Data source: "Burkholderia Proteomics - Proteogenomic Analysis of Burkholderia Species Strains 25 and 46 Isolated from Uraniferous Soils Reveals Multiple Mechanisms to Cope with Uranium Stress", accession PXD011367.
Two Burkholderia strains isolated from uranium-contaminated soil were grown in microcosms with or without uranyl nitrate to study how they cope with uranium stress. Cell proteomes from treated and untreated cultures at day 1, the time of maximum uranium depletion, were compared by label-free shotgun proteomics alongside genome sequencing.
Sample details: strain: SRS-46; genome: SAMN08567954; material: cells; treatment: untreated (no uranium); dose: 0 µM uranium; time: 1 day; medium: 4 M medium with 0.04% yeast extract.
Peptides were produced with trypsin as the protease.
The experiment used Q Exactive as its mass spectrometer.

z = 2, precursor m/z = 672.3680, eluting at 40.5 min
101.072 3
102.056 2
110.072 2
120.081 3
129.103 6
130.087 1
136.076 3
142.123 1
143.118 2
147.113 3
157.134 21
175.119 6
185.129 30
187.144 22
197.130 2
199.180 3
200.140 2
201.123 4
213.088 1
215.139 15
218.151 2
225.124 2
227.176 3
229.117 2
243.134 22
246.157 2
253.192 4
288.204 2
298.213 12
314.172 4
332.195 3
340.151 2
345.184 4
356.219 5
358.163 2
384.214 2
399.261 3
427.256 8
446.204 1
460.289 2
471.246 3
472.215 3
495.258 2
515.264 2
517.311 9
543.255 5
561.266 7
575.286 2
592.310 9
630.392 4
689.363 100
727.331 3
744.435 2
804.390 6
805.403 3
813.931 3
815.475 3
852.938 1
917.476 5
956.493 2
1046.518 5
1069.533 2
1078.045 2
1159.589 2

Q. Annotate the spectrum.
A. 147.113 = y_1, 218.151 = y_2, 332.195 = y_3, 495.258 = y_4, 592.310 = y_5, 689.363 = y_6, 345.184 = y_6^2+, 804.390 = y_7, 917.476 = y_8, 1046.518 = y_9, 1159.589 = y_10, 185.129 = b_2, 298.213 = b_3, 427.256 = b_4, 129.103 = y_1-18, 130.087 = y_1-17, 200.140 = y_2-18, 201.123 = y_2-17, 575.286 = y_5-17, 157.134 = a_2, 399.261 = a_4, 199.180 = int LL-28, 213.088 = int DP, 215.139 = int LE-28, 225.124 = int LE-18, 227.176 = int LL, 229.117 = int LD, 243.134 = int LE, 340.151 = int ELD-18, 356.219 = int LLE, 358.163 = int ELD, 446.204 = int PYNA, 471.246 = int LELD, 543.255 = int PPYNA, 102.056 = Imm-E, 136.076 = Imm-Y

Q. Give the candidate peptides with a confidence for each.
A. ALLELDPPYNAK (very strong, 99%)

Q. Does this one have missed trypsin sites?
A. No site was missed.